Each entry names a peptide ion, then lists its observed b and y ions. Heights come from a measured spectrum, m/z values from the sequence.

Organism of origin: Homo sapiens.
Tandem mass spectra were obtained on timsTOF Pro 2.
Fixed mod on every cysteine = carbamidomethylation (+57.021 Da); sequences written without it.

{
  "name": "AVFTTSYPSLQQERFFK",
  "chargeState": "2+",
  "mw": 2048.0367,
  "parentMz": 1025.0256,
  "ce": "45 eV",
  "mz_array": [982.510,954.457,770.372,441.250,726.393,597.351,419.229,1279.679,1442.743],
  "intensity_array": [100,98,86,79,78,68,61,45,44],
  "assignment": ["y7","b9","b7","y3","y5","y4","b4","y10","y11"]
}

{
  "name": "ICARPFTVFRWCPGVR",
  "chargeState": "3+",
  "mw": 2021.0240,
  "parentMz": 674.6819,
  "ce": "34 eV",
  "mz_array": [761.393,717.877,924.463,930.473,588.292,874.929,774.372,745.381,639.332,1077.541,624.837,428.262,501.260,945.497],
  "intensity_array": [100,99,97,79,73,71,59,58,49,49,48,47,44,40],
  "assignment": ["y12++","b11++","b15++","y7","y5","b14++","y6","b6","y10++","y8","b10++","y4","b4","b8"]
}

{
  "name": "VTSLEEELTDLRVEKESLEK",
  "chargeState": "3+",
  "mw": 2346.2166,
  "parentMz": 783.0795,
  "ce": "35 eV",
  "mz_array": [615.856,780.436,1074.057,673.370,723.894,909.478,659.325,530.282,605.314,974.000,1030.542,1124.581,1036.542,901.451,401.239,788.367,476.271,844.957,1230.610,1446.780,733.409],
  "intensity_array": [100,78,77,65,53,51,45,42,37,37,34,31,30,28,27,27,25,23,22,15,3],
  "assignment": ["y10++","y13++","y18++","y11++","y12++","y15++","b6","b5","y5","y16++","y17++","y19++","b18++","b8","b4","b7","y4","y14++","b11","y12","y6"]
}

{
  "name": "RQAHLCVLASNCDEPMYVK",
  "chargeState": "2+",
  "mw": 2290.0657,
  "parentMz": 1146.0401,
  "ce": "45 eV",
  "mz_array": [493.263,766.378,1041.438,1136.599,1654.742,766.380],
  "intensity_array": [100,57,53,52,24,21],
  "assignment": ["b4","b6","y8","b10","b14","y6"]
}

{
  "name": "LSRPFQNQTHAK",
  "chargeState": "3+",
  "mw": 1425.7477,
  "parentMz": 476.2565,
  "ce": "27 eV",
  "mz_array": [657.339,729.404,601.346,535.773,605.310,357.224,640.828,456.257,422.227,349.683,613.823,486.257,843.447,826.417,365.206,487.246,413.712,584.315,536.780,971.506,355.209,698.358],
  "intensity_array": [100,40,38,38,38,37,35,35,35,34,32,31,29,29,24,24,24,23,19,16,15,7],
  "assignment": ["y11++","b6","b5","y9++","b10++","b3","b11++","y4","b7++","y6++","y10++","b8++","b7","y7","b6++","y8++","y7++","y5","b9++","b8","y3","y6"]
}